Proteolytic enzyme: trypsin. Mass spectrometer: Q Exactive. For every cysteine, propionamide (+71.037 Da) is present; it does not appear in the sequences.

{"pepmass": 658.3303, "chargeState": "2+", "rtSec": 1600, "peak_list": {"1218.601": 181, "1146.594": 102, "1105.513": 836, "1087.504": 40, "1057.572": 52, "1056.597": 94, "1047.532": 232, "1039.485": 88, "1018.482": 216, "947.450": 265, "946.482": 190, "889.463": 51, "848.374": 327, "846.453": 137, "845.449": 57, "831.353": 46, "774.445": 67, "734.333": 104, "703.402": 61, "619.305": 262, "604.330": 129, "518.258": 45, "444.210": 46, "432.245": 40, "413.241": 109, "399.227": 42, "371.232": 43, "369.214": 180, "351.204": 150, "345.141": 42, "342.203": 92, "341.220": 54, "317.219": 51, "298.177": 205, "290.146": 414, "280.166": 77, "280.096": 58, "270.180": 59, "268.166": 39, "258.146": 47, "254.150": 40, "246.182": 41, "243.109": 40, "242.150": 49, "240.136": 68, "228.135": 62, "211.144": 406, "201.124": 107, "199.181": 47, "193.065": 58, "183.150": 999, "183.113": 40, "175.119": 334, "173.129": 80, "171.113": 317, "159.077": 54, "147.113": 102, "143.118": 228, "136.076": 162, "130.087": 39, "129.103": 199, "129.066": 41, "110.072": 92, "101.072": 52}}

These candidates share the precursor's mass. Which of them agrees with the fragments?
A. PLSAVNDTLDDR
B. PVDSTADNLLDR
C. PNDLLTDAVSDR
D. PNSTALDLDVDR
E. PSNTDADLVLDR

The answer is PLSAVNDTLDDR, option A. How many b and y ions match? 13 for A, 3 for B, 3 for C, 4 for D and 3 for E.

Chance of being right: 0.99
Peak labels:
int AV-CO 143.118
int SA 159.077
int AV 171.113
int LS-CO 173.129
y1 175.119
int LS-H2O 183.113
a2 183.150
int LS 201.124
b2 211.144
int SAV-H2O 240.136
int SAV 258.146
a3 270.180
b3-H2O 280.166
y2 290.146
b3 298.177
a4 341.220
b4-H2O 351.204
b4 369.214
int LSAV 371.232
int NDTL 444.210
y4 518.258
y5 619.305
y6 734.333
y7-NH3 831.353
y7 848.374
y8 947.450
y9 1018.482
y10-H2O 1087.504
y10 1105.513
y11 1218.601